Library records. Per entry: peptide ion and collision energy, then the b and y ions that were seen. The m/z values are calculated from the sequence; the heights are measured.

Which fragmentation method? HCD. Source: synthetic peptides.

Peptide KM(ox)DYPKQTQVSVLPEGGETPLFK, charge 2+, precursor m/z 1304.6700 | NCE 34
147.1128 5 [y1]
276.1376 3 [b2]
294.1812 31 [y2]
391.1646 6 [b3]
407.2653 4 [y3]
504.3181 99 [y4]
554.2279 16 [b4]
605.3657 24 [y5]
734.4083 4 [y6]
779.3756 4 [b6]
791.4298 7 [y7]
848.4512 20 [y8]
907.4342 5 [b7]
977.4938 5 [y9]
1008.4819 3 [b8]
1028.0597 12 [y19²⁺]
1074.5466 100 [y10]
1109.5913 12 [y20²⁺]
1136.5405 5 [b9]
1187.6306 30 [y11]
1235.6089 6 [b10]
1240.6226 3 [y22²⁺]
1286.6991 7 [y12]
1322.6409 4 [b11]
1373.7311 24 [y13]
1421.7094 7 [b12]
1472.7996 7 [y14]
1534.7933 18 [b13]
1701.9058 7 [y16]
1829.9644 3 [y17]

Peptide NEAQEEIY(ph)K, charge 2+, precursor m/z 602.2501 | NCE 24
147.1128 3 [y1]
244.0928 67 [b2]
315.1299 30 [b3]
390.1425 19 [y2]
443.1885 7 [b4]
445.1888 2 [y6²⁺]
480.7073 8 [y7²⁺]
503.2265 12 [y3]
545.2286 6 [y8²⁺]
572.2311 6 [b5]
632.2691 13 [y4]
701.2737 4 [b6]
761.3117 34 [y5]
814.3577 2 [b7]
889.3703 18 [y6]
960.4074 100 [y7]
1057.3875 1 [b8]
1089.4500 2 [y8]

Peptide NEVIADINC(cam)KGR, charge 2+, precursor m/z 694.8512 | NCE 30
175.1190 2 [y1]
232.1404 7 [y2]
244.0928 83 [b2]
343.1612 89 [b3]
360.2354 2 [y3]
431.7136 3 [y7²⁺]
456.2453 12 [b4]
467.2322 11 [y8²⁺]
520.2661 4 [y4]
523.7742 21 [y9²⁺]
527.2824 4 [b5]
573.3084 32 [y10²⁺]
634.3090 14 [y5]
637.8297 6 [y11²⁺]
642.3093 4 [b6]
747.3930 27 [y6]
862.4200 40 [y7]
933.4571 100 [y8]
1046.5411 95 [y9]
1145.6095 24 [y10]

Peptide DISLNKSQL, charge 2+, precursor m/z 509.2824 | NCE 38
132.1019 38 [y1]
229.1183 100 [b2]
316.1503 38 [b3]
347.1925 12 [y3]
475.2875 50 [y4]
589.3304 50 [y5]
789.4465 50 [y7]